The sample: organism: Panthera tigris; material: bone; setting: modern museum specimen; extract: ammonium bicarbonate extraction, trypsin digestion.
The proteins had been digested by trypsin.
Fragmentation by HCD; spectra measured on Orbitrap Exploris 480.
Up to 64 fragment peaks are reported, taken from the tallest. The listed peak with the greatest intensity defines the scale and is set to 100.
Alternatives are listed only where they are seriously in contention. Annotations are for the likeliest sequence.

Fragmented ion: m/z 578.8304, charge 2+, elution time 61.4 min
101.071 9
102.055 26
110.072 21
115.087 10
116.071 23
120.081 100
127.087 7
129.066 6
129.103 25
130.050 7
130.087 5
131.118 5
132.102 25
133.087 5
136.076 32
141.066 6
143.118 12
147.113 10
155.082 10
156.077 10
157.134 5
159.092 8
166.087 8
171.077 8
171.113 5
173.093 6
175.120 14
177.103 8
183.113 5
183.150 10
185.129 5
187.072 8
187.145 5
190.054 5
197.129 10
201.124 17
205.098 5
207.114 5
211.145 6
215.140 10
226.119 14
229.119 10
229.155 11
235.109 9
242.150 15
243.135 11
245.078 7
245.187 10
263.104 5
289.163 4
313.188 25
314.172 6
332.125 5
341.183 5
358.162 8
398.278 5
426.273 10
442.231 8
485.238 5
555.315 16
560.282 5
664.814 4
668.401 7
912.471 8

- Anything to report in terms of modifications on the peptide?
  The answer is no.

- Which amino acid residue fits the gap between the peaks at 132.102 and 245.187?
  The separation is 113.085, consistent with leucine or isoleucine (L/I) at residue mass 113.084.

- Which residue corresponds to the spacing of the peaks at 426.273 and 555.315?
  The spacing of 129.042 matches glutamate (E), whose residue mass is 129.043.

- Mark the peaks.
  y1 +L = 132.10 | y2 +L = 245.19 | b2 +IQ = 242.15 | b3 +A = 313.19 | b4 +I = 426.27 | b5 +E = 555.32 | b6 +L = 668.40 | b8 +ED = 912.47 | a4 = 398.28 | imm. Q = 101.07 | imm. E = 102.06

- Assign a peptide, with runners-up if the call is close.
  IQAIELEDLL
Assignment confidence: 99%
Runners-up: nothing close